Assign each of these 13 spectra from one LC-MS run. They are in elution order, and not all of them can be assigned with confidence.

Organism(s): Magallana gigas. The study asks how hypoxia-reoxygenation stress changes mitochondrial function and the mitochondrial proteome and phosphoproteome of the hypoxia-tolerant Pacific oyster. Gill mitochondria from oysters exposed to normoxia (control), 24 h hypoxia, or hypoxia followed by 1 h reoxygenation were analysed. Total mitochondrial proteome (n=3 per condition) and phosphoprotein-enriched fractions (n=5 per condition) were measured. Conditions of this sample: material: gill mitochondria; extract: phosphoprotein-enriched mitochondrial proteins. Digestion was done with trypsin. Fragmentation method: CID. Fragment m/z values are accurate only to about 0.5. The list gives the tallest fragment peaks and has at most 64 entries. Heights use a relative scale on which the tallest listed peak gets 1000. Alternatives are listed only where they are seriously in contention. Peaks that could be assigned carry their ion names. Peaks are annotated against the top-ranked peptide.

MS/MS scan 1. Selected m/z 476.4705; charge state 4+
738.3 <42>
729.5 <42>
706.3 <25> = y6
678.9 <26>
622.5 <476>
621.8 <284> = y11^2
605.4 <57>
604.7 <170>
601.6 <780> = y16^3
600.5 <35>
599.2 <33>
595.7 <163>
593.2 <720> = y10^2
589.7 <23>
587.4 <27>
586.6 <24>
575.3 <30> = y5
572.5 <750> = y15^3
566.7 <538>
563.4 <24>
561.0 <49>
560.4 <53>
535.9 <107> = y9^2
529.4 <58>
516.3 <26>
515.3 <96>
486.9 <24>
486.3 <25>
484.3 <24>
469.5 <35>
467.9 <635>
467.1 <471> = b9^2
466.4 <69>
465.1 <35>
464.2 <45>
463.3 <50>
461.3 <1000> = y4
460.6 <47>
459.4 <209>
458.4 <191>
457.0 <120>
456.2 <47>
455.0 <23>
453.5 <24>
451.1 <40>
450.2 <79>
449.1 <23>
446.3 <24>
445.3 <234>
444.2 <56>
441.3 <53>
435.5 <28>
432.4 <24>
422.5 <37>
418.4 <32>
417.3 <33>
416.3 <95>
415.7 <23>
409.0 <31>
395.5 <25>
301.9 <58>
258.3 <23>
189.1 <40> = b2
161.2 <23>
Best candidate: TSEKTNGN(deam)VQHMNANEK
Posterior probability: 0.70
Could also be: TSEKTN(deam)GNVQHMNANEK (prob. 0.15); TSEKTNGNVQ(deam)HMNANEK (prob. 0.05)
Precursor neutral mass: 1901.853 Da

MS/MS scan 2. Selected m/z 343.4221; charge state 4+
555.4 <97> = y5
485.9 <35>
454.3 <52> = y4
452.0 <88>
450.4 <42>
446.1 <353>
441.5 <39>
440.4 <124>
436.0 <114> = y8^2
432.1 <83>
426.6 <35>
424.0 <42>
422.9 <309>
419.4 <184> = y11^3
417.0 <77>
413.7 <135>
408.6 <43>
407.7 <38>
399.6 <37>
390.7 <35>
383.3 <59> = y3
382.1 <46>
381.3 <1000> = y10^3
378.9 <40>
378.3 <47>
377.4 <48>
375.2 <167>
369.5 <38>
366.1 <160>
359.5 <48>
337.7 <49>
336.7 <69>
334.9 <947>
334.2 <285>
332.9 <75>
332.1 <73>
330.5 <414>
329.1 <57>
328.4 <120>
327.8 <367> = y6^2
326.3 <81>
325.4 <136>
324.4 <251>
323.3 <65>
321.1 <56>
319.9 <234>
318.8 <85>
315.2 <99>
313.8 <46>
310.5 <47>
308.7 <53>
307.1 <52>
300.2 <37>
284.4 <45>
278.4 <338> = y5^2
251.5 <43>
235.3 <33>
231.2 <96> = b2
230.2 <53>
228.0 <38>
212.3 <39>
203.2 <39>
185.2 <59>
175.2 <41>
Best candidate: DN(deam)NRDTVTAVHK
Posterior probability: 0.55
Could also be: DNN(deam)RDTVTAVHK (prob. 0.35)
Precursor neutral mass: 1369.659 Da

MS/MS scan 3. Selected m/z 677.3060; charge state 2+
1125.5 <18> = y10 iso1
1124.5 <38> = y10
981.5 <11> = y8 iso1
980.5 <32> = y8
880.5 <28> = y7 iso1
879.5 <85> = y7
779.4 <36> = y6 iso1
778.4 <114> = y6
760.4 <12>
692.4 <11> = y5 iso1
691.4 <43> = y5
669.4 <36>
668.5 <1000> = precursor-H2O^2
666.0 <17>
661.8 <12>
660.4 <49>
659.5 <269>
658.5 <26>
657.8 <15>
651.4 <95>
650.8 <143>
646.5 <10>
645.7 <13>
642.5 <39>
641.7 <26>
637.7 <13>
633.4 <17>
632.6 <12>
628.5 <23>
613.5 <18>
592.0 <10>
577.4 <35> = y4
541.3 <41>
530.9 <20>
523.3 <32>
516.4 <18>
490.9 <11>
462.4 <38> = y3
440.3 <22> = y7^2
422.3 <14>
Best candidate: QTGSTTSNDC(pam)IR
Posterior probability: 0.70
Precursor neutral mass: 1352.597 Da

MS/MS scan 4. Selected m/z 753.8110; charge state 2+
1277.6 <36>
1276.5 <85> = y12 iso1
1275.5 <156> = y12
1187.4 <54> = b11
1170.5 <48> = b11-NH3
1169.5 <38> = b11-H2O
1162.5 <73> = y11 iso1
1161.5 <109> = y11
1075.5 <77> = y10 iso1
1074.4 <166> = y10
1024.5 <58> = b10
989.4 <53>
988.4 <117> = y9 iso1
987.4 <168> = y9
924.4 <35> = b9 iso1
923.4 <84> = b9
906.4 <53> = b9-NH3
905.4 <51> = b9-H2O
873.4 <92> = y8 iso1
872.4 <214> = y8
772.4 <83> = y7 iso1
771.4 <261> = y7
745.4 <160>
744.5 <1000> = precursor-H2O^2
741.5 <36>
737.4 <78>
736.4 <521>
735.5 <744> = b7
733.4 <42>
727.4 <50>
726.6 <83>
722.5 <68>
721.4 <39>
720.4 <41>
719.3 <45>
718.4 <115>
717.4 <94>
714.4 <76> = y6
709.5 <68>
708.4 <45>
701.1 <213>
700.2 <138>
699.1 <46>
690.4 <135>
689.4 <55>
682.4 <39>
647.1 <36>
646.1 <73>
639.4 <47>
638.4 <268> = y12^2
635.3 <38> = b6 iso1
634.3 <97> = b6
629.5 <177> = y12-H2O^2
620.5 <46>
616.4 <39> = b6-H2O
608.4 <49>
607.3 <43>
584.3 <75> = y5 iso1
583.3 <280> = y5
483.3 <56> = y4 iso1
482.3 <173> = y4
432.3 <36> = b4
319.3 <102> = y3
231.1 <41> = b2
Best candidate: TENSSDTGMTYGSR at M+1
Posterior probability: 0.99
Modified residues: none; Precursor neutral mass: 1505.607 Da (M+1 peak)

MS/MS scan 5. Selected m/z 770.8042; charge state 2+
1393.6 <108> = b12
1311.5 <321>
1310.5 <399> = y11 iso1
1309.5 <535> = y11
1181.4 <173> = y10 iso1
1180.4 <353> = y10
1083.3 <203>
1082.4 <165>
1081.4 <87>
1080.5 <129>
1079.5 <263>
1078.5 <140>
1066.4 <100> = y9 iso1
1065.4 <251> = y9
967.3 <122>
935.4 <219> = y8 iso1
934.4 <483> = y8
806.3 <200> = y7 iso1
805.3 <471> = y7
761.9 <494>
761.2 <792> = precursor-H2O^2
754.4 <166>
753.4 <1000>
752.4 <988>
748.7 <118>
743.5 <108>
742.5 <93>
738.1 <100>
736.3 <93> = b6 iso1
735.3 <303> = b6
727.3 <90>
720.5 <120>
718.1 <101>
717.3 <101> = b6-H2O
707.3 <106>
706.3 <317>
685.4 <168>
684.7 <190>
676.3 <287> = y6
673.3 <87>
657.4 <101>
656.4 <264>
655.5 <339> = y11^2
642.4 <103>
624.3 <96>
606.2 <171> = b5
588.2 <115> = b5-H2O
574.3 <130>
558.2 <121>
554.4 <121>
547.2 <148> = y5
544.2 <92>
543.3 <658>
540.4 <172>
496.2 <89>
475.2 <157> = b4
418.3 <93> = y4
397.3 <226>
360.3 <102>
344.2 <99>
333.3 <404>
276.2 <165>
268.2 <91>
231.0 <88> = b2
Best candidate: TEEDMEEEEEAAK at M+1
Posterior probability: 0.99
Modified residues: none; Precursor neutral mass: 1539.594 Da (M+1 peak)

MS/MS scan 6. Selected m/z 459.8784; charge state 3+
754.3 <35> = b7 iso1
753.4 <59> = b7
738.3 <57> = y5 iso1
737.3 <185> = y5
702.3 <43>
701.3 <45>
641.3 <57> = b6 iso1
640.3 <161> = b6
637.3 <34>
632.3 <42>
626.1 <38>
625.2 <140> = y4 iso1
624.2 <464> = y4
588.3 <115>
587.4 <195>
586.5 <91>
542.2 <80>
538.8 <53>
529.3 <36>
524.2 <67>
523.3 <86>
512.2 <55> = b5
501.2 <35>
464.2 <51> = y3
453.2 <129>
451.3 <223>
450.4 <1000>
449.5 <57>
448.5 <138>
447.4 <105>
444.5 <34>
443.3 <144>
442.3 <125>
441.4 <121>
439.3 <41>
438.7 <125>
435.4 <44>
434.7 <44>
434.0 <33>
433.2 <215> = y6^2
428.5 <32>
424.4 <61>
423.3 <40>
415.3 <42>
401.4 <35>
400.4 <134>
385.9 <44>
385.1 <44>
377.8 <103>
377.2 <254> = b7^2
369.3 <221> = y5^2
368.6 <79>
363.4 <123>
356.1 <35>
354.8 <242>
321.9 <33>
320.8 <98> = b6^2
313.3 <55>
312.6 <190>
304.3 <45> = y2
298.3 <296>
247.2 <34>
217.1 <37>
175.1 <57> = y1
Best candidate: GAHFVQLC(cam)C(cam)ER at M+1
Posterior probability: 0.99
Modified residues: carbamidomethylation on C8 and carbamidomethylation on C9; Precursor neutral mass: 1376.613 Da (M+1 peak)

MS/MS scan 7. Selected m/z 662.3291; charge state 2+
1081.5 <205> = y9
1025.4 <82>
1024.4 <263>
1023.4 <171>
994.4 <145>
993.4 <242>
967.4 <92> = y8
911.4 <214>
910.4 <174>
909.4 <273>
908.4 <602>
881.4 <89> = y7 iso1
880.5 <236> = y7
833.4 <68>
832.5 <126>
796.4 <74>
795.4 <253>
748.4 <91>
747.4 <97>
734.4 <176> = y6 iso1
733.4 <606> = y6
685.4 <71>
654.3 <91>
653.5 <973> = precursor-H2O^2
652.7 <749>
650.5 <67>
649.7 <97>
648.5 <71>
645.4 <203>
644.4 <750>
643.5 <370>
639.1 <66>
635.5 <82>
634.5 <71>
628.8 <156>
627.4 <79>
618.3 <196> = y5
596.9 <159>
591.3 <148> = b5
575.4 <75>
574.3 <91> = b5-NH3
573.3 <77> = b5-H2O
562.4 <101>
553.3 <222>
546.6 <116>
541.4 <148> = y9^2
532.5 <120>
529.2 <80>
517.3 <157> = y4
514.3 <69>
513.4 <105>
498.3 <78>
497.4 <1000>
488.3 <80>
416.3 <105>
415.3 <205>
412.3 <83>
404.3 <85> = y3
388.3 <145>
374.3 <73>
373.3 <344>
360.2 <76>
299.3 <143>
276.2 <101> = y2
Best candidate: LENSFN(deam)TLQTR
Posterior probability: 0.99
Modified residues: deamidation on N6; Precursor neutral mass: 1322.644 Da

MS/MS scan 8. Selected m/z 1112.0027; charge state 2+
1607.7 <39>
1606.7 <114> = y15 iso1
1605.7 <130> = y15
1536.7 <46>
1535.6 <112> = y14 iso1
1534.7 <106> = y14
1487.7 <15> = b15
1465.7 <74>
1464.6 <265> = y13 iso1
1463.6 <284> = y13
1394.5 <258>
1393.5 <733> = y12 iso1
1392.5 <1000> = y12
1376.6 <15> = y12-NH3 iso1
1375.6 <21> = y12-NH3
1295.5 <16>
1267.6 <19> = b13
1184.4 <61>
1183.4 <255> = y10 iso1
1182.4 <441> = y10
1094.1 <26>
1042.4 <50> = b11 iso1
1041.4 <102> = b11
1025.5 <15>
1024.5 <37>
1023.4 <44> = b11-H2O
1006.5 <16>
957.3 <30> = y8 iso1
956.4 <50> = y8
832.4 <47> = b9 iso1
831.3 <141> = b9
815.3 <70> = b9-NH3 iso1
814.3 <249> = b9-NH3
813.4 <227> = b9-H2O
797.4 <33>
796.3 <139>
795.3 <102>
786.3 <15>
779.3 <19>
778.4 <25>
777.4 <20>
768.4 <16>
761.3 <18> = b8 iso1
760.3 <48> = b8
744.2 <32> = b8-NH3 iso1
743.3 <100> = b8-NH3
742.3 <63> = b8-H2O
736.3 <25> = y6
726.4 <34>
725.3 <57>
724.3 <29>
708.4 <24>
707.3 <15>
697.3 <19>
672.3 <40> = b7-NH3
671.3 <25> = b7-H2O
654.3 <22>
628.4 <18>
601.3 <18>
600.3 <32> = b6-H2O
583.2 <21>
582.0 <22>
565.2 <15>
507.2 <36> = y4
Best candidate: NTESSVAAAPLPEGYNDGC(cam)TR(me)
Posterior probability: 0.30
Could also be: NTESSVAAAPLPEGYND(me)GC(cam)TR (prob. 0.10)
Precursor neutral mass: 2221.991 Da

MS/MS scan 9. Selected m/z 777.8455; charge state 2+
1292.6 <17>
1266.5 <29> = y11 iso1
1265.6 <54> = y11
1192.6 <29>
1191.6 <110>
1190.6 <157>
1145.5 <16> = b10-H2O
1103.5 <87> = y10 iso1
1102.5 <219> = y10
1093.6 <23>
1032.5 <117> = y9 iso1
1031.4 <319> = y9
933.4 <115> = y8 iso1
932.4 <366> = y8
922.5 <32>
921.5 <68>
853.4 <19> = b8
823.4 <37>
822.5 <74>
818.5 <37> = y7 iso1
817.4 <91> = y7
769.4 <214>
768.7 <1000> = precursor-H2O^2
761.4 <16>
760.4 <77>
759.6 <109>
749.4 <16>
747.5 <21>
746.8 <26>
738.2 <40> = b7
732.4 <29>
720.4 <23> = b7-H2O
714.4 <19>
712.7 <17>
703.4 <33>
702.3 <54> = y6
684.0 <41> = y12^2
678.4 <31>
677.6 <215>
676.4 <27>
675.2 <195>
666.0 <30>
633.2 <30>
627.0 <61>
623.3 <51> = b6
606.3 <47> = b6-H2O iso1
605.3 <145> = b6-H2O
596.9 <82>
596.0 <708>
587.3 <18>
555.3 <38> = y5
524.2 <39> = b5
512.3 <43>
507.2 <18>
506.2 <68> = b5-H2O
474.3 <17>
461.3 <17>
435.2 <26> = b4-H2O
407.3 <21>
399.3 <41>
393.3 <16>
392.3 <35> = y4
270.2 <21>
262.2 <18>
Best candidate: MGTYAVDDFYSGTK
Posterior probability: 0.99
Modified residues: none; Precursor neutral mass: 1553.676 Da

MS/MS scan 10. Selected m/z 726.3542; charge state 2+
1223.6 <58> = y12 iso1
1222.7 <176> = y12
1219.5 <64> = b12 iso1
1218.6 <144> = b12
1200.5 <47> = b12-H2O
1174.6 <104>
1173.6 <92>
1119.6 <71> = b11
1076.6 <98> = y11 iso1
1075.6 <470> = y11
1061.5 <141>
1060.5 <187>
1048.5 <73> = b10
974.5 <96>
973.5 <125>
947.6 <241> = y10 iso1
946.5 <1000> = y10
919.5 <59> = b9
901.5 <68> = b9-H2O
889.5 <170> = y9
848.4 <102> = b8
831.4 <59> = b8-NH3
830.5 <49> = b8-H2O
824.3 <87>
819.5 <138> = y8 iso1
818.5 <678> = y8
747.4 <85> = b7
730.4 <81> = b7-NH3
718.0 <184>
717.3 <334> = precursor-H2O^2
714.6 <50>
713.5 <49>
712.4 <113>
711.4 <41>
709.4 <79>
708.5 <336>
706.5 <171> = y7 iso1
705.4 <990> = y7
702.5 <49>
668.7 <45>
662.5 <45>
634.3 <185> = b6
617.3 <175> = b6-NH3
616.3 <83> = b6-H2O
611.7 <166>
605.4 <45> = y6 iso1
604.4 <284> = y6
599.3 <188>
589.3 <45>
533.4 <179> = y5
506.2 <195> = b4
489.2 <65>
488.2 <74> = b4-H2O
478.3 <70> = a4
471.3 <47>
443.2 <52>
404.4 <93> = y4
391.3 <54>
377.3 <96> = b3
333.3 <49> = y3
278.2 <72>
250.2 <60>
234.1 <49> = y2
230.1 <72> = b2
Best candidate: N(deam)NFEGAITAEAVSK
Posterior probability: 0.60
Could also be: NN(deam)FEGAITAEAVSK (prob. 0.35)
Precursor neutral mass: 1450.694 Da

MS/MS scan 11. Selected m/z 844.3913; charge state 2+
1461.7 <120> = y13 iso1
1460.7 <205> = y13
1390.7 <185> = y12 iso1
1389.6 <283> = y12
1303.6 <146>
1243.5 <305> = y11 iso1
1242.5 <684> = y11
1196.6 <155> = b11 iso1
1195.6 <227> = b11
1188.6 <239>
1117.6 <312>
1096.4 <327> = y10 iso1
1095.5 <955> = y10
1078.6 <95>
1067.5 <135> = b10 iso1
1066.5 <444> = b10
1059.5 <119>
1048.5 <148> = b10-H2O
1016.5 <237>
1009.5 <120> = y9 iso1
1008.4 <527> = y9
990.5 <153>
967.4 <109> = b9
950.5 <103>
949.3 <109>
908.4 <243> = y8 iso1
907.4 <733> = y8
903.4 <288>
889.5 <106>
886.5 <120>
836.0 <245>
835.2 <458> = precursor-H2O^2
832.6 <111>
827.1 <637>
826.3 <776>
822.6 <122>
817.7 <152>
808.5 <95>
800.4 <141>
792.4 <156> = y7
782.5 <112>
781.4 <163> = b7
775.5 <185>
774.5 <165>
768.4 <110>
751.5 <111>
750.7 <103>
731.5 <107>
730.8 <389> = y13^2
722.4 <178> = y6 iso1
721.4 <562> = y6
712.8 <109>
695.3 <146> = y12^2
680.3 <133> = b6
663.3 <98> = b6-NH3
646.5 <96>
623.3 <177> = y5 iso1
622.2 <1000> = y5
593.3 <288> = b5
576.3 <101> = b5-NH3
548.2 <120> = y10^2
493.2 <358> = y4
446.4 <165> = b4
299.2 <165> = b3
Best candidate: NIAFFSTN(deam)AVEGTC(cam)R
Posterior probability: 0.99
Modified residues: deamidation on N8 and carbamidomethylation on C14; Precursor neutral mass: 1686.768 Da

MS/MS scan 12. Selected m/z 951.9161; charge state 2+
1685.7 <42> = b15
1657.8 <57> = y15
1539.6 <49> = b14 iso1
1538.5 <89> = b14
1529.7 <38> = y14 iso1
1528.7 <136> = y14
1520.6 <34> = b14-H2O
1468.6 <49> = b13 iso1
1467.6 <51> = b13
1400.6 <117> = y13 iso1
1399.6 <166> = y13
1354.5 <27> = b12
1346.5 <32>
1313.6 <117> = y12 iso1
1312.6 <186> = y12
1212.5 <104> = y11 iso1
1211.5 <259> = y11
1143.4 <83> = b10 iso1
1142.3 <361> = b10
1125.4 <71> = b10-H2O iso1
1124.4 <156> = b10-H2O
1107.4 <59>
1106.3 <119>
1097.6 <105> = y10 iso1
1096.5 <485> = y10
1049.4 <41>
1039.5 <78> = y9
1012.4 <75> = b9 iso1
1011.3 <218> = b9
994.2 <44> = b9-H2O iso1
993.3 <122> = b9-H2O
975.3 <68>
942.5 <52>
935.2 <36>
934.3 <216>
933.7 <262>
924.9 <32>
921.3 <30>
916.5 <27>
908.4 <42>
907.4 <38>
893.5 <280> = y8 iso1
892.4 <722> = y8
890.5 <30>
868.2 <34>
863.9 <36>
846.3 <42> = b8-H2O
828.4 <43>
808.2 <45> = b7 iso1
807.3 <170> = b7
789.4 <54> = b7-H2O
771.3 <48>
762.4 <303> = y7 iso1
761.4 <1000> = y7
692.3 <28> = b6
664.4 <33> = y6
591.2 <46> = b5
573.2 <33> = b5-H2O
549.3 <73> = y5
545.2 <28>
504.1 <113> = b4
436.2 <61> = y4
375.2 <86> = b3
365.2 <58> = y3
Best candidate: C(pam)AEESTDGFMPDLAFAK
Posterior probability: 0.70
Precursor neutral mass: 1901.818 Da

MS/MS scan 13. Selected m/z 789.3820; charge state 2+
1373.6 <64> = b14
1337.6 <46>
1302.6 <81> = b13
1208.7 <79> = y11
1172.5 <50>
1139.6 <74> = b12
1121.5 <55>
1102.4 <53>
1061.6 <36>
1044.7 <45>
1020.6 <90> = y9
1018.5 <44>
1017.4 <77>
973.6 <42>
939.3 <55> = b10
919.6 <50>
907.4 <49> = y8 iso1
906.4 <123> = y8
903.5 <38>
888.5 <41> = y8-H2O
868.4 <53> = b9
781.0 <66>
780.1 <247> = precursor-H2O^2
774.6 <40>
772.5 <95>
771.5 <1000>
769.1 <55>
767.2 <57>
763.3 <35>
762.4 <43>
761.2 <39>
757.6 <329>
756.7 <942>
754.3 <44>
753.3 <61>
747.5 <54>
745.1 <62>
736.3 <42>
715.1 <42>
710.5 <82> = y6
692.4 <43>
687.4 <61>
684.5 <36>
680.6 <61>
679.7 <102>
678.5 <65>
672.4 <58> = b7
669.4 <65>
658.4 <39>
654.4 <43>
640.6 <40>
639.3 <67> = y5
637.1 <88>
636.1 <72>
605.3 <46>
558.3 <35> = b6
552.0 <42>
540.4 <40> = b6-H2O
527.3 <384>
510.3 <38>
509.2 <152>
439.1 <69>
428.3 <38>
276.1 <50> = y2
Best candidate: GNPTSTNPVASIYAW
Posterior probability: 0.99
Modified residues: none; Precursor neutral mass: 1576.749 Da